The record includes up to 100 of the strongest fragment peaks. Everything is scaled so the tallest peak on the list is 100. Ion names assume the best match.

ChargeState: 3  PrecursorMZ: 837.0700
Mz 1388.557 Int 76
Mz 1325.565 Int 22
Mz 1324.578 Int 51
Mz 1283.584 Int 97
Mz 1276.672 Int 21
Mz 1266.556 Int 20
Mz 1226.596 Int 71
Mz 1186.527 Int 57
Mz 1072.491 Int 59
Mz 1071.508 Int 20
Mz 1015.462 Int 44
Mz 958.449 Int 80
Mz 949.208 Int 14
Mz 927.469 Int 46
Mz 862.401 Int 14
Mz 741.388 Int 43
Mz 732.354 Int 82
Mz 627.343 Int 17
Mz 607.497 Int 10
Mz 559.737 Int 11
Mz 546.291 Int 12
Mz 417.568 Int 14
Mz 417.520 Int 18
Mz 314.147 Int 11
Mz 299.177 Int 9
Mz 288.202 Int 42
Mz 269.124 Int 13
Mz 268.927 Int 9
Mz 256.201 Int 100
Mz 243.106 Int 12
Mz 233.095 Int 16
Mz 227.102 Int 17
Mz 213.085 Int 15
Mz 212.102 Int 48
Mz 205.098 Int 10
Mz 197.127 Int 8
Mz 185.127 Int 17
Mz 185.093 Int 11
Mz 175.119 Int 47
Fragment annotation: 175.12 (y1) | 185.09 (int(DP-CO)) | 185.13 (int(LA)) | 212.10 (int(PN)) | 213.09 (int(DP)) | 227.10 (int(PE)) | 243.11 (int(QN)) | 269.12 (int(PNG)) | 288.20 (y2) | 314.15 (int(AQN)) | 546.29 (y4) | 627.34 (b6) | 732.35 (y6) | 741.39 (b7) | 927.47 (b8) | 958.45 (y8) | 1015.46 (y9) | 1072.49 (y10) | 1186.53 (y11) | 1226.60 (b11) | 1266.56 (y12-NH3) | 1283.58 (y12)
Suggested sequence: KIDAAQNWLADPNGGPEGEEQ[Deamidated]IR
How sure: confident
Alternative assignments: none in contention
Molecular formula: C107H165N31O39; Monoisotopic mass: 2508.1881 Da; Precursor mass error: +0.0 ppm; Matched intensity: 67%; Cleavages seen: 12 of 22; From protein: Vinculin (VCL, P18206); Protein's organism: Homo sapiens

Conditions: Source organism: Homo sapiens. Sample conditions: method: SILAC spike-in standard, Q Exactive LC-MS/MS. Peptides were generated by digestion with trypsin. The spectra were recorded with HCD fragmentation.